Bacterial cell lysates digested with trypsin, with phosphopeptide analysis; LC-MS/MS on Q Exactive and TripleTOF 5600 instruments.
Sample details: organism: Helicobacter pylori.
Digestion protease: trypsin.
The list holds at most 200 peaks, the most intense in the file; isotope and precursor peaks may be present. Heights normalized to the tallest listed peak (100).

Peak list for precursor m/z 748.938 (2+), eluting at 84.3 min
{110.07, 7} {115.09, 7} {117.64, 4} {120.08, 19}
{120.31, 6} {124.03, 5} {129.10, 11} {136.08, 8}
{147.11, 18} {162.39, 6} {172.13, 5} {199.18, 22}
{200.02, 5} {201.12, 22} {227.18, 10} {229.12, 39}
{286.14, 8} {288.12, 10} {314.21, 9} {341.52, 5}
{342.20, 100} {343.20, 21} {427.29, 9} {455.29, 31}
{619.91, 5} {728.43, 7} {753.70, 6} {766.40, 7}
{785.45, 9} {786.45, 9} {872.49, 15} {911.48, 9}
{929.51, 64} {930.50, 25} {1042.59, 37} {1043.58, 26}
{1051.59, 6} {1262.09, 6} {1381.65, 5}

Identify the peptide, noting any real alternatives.
#1 LDIIIGSGPAAQTIK (confidence 0.99)

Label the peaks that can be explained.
{"129.10": "y1-H2O", "147.11": "y1", "199.18": "internal-II-CO", "201.12": "a2", "227.18": "internal-II", "229.12": "b2", "314.21": "a3", "342.20": "b3", "343.20": "b3 M+1", "427.29": "a4", "455.29": "b4", "728.43": "y7", "785.45": "y8", "872.49": "y9", "911.48": "y10-H2O", "929.51": "y10", "930.50": "y10 M+1", "1042.59": "y11"}